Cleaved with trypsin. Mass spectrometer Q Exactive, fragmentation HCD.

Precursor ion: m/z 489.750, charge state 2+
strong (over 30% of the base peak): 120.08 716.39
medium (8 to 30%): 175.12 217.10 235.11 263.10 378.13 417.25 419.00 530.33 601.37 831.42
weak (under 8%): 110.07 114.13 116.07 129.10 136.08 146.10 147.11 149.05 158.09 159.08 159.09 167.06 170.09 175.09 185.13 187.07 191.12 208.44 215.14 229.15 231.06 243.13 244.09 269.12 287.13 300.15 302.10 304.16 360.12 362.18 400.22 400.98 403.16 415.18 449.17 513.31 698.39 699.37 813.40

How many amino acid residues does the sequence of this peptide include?
Number of residues: 8.

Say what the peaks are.
| m/z | ion |
|---|---|
| 175.12 | y1 |
| 304.16 | y2 |
| 417.25 | y3 |
| 530.33 | y4 |
| 601.37 | y5 |
| 716.39 | y6 |
| 831.42 | y7 |
| 263.10 | b2 |
| 378.13 | b3 |
| 449.17 | b4 |
| 158.09 | y1-NH3 |
| 287.13 | y2-NH3 |
| 400.22 | y3-NH3 |
| 513.31 | y4-NH3 |
| 698.39 | y6-H2O |
| 699.37 | y6-NH3 |
| 360.12 | b3-H2O |
| 235.11 | a2 |
| 159.08 | int DA-CO |
| 185.13 | int AL |
| 187.07 | int DA |
| 215.14 | int IE-CO |
| 231.06 | int DD |
| 243.13 | int IE |
| 300.15 | int DAL |
| 302.10 | int DDA |
| 415.18 | int DDAL |
| 120.08 | imm(F) |

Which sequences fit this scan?
FDDALIER 99%

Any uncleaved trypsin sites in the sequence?
The peptide contains none.

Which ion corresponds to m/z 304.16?
The peak at m/z 304.16 comes from y2, that is, the last 2 residues (ER), charge 1+.

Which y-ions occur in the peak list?
y1, y2, y3, y4, y5, y6 and y7.